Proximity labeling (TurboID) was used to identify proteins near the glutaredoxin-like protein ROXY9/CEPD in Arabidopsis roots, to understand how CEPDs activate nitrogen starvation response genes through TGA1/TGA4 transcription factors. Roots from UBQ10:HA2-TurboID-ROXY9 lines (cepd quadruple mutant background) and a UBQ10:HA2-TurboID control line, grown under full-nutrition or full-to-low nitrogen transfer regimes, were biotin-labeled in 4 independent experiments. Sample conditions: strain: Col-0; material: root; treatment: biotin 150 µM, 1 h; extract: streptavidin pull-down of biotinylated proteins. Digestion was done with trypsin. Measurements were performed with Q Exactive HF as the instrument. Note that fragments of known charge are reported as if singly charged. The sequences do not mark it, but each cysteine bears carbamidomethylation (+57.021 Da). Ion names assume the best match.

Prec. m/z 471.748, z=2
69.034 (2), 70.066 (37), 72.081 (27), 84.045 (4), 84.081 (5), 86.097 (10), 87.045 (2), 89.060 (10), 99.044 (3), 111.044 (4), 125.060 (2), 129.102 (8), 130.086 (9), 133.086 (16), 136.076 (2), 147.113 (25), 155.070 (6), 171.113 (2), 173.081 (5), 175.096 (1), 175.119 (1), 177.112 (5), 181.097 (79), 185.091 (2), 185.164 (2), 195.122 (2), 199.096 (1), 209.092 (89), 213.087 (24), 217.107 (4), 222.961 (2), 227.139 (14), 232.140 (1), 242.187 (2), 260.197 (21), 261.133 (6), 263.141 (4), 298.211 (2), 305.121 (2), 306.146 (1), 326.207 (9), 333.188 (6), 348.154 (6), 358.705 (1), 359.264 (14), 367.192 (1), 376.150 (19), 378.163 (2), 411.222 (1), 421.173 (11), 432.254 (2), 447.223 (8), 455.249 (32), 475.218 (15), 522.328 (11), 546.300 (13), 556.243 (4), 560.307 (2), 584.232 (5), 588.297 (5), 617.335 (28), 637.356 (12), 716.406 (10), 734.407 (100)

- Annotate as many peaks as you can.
  y1	147.113
y2	260.197
y3	359.264
y4	522.328
y5	637.356
y6	734.407
b2	209.092
b3	306.146
b4	421.173
b5	584.232
y1-H2O	129.102
y1-NH3	130.086
y2-H2O	242.187
y6-H2O^2	358.705
a1	84.045
a2	181.097
a5	556.243
PD-CO internal	185.091
PD internal	213.087
YV internal	263.141
PDY internal	376.150
DYV internal	378.163
PDYV internal	475.218
imm(P)	70.066
imm(V)	72.081
imm(K-NH3)	84.081
imm(L/I)	86.097
imm(Y)	136.076

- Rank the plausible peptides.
  [Gln->pyro-Glu]-QPPDYVLK
Conf.: 99%

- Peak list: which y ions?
  y1, y2, y3, y4, y5 and y6.

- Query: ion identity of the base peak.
  mz=734.407; ion=y6; description=the last 6 residues (PDYVLK), charge 1+

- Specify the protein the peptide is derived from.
  Dual specificity protein kinase YAK1 homolog (YAK1, Q8RWH3), residues 343 to 350 (other genes whose proteins hold it: 2).